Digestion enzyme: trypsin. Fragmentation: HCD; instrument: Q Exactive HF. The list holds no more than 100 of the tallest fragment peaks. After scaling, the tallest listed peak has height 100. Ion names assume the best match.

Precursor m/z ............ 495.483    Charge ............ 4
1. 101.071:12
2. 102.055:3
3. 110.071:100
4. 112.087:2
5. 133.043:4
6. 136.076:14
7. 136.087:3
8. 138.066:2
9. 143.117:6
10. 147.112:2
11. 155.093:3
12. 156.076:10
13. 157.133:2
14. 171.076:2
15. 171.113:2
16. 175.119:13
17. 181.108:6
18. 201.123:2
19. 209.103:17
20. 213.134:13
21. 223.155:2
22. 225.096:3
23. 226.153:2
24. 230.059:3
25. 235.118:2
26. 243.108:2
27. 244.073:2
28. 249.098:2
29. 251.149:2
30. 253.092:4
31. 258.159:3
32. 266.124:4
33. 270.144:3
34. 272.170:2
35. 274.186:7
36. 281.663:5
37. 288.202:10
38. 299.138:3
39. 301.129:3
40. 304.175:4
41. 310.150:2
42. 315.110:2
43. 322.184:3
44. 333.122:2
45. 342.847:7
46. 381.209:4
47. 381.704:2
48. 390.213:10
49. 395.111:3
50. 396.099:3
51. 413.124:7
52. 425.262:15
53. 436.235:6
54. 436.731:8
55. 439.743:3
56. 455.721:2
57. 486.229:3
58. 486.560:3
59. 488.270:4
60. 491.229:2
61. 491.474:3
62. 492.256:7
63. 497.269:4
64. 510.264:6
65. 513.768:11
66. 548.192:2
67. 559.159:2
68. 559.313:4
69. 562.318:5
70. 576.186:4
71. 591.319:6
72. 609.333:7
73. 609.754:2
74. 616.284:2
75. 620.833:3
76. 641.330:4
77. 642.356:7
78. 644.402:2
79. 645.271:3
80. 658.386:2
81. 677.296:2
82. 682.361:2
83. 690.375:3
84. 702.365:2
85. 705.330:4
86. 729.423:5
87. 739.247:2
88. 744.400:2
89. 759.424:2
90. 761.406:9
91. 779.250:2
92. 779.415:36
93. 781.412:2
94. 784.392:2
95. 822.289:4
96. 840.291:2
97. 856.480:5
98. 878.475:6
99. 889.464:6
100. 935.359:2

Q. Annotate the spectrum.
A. y1 = 175.119, y2 = 288.202, y3 = 425.262, y3++ = 213.134, y4 = 562.318, y4++ = 281.663, y5 = 690.375, y6 = 761.406, y6++ = 381.209, y7 = 889.464, y8++ = 513.768, y8+++ = 342.847, y10++ = 620.833, y11++ = 702.365, b3 = 413.124, b4 = 576.186, b5 = 739.247, b6 = 840.291, b9++ = 609.754, b10++ = 645.271, y7-NH3++ = 436.731, b3-H2O = 395.111, b6-H2O = 822.289, b7-H2O = 935.359, a1 = 133.043, a4 = 548.192, p-NH3++++ = 491.229, int. LH-CO = 223.155, int. DH-CO = 225.096, int. LH = 251.149, int. DH = 253.092, int. HQ = 266.124, int. HY = 301.129, immonium Q = 101.071, immonium H = 110.071, immonium R-NH3 = 112.087, immonium Y = 136.076

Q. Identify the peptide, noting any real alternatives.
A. C(cam)DHYYTLHQAQHHLR
Assignment confidence: confident, 99%
Other candidates: none found

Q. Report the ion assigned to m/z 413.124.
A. m/z 413.124 is labelled b3, which refers to the first 3 residues (CDH), charge 1+.

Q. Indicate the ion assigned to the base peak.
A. The m/z 110.071 peak is immonium H, meaning the immonium ion of histidine.

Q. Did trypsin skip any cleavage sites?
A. Count: 0.

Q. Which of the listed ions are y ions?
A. y1, y2, y3, y4, y5, y6, y7, y8, y10 and y11.